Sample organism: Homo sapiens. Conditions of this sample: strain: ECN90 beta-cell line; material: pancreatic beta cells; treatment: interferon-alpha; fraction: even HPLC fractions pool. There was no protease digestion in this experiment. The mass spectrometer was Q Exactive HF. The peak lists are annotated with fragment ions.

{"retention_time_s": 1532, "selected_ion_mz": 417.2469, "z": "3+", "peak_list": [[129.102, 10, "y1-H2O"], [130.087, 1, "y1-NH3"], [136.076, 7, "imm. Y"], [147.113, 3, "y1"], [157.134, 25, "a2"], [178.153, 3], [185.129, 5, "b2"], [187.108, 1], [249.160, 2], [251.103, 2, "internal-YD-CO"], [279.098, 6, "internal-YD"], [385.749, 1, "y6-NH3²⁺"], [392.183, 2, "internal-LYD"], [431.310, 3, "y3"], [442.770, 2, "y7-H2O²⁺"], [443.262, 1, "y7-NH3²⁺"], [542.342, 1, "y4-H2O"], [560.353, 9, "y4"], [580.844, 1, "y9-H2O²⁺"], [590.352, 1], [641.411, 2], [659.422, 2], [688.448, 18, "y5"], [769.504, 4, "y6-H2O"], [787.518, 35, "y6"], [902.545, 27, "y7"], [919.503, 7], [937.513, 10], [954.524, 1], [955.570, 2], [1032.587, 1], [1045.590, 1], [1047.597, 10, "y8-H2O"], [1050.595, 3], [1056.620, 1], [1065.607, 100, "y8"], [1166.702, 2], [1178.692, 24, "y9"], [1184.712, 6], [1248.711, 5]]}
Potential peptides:
- ALYDVKERKK | 0.99
Modifications: none | Formula: C56H96N16O16 | Intensity explained: 85% | Backbone bonds with an ion: 8 of 9 | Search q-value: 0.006 | Protein match: Dedicator of cytokinesis protein 8 (DOCK8, Q8NF50) | Residues: 289-298 | Observed mass: 1248.719 Da | Stretches of unproven order: R8-K9